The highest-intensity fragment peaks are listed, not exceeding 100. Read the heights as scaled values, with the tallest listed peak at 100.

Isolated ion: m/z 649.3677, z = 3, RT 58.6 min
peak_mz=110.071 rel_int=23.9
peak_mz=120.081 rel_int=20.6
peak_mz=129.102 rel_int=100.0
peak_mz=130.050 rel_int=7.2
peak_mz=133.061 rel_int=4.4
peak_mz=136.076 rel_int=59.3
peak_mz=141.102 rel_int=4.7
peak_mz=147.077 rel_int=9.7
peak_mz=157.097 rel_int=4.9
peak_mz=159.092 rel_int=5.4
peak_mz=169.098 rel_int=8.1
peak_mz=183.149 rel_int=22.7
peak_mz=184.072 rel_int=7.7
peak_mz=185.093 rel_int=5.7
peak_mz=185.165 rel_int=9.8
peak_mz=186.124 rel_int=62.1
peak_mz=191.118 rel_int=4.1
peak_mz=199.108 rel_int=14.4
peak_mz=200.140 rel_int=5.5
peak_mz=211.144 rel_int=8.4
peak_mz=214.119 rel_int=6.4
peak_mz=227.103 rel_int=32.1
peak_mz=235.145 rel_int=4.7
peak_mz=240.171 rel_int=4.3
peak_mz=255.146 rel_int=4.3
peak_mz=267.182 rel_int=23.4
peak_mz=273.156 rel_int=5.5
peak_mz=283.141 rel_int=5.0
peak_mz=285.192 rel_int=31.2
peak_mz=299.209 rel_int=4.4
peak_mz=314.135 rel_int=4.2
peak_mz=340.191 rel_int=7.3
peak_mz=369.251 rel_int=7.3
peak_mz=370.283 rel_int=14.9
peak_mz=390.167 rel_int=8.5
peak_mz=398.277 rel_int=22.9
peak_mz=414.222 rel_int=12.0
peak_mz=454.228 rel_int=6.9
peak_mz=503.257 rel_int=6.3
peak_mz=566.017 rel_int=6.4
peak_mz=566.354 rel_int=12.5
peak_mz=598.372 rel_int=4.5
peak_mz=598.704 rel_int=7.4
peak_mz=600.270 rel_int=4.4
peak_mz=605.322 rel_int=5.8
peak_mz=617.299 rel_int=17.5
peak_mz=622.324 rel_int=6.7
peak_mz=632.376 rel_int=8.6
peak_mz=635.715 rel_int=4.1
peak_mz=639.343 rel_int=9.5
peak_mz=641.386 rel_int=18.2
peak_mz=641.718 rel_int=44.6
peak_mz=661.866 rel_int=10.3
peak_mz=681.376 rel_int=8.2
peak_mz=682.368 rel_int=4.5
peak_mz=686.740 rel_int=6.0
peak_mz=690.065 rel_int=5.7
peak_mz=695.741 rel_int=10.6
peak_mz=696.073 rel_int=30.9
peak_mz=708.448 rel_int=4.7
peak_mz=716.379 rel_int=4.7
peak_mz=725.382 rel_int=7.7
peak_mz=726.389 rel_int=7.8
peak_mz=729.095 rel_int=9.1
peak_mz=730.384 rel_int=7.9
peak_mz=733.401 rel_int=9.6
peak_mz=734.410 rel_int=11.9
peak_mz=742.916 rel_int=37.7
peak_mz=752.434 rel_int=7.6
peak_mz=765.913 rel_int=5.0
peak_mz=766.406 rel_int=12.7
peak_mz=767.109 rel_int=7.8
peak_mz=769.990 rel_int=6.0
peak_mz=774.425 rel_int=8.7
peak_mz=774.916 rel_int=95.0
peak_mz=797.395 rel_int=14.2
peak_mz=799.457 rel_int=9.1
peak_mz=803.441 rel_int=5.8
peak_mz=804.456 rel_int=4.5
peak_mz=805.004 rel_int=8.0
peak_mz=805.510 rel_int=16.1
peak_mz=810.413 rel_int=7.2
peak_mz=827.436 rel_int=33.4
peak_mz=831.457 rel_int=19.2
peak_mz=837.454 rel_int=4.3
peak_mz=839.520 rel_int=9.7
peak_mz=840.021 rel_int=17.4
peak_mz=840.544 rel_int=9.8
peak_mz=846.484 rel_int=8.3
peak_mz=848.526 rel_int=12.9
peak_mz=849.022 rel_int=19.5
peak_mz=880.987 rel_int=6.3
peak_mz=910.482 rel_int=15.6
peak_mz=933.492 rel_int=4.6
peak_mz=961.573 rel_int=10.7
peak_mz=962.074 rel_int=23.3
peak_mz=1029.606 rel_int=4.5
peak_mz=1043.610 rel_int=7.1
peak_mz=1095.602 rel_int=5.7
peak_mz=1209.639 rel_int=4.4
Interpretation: GKVIPELNGKLTGM[+15.9949]AFRV - tentative, 50%; or GKVLPELNGKLTGM[+15.9949]AFRV - tentative, 50%
Neutral mass: 1945.081 Da
Peaks accounted for for the first candidate: 797.40 y7; 910.48 y8; 1095.60 y10; 1209.64 y11; 605.32 y11++; 661.87 y12++; 726.39 y13++; 774.92 y14++; 831.46 y15++; 880.99 y16++; 186.12 b2; 285.19 b3; 398.28 b4; 733.40 y7-CH4SO; 846.48 y8-CH4SO; 742.92 y14-CH4SO++; 765.91 y14-H2O++; 766.41 y14-NH3++; 799.46 y15-CH4SO++; 169.10 b2-NH3; 267.18 b3-H2O; 566.35 b11-H2O++; 370.28 a4; 299.21 internal GKL; 454.23 internal PELN; 639.34 internal PELNGK; 120.08 immonium F

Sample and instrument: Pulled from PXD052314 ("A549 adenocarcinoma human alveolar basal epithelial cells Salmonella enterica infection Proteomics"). The study covers Escherichia coli and Homo sapiens. Experimental condition: strain: A549; material: cells. The peptides were analyzed without enzymatic digestion. For these measurements the instrument was Orbitrap Exploris 480 and fragmentation was done by HCD.